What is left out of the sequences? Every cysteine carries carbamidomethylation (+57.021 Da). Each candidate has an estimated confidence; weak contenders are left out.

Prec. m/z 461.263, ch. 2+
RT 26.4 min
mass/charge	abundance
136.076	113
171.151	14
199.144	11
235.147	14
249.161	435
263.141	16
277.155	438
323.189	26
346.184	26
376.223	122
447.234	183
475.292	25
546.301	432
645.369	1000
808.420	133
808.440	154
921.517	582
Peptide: IYVVTNGR (0.99)
PTMs: none | Theoretical neutral mass: 920.5080 Da | Intensity explained: 96% | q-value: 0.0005 | Neutral mass: 920.511 Da | Stretches of unproven order: N6-R8
Fragment annotation:
- imm Y, 136.076
- int. VV-CO, 171.151
- int. VV, 199.144
- a2, 249.161
- int. YV, 263.141
- b2, 277.155
- y6²⁺, 323.189
- y3, 346.184
- b3, 376.223
- y4, 447.234
- b4, 475.292
- y5, 546.301
- y6, 645.369
- y7, 808.440
- p, 921.517

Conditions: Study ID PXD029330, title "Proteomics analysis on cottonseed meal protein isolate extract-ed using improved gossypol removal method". The sample originates from Gossypium hirsutum. Conditions of this sample: material: cottonseed meal protein isolate; treatment: gossypol removal (phosphoric acid in ethanol). The protein sample was treated with trypsin for digestion. Acquisition instrument: TripleTOF 6600.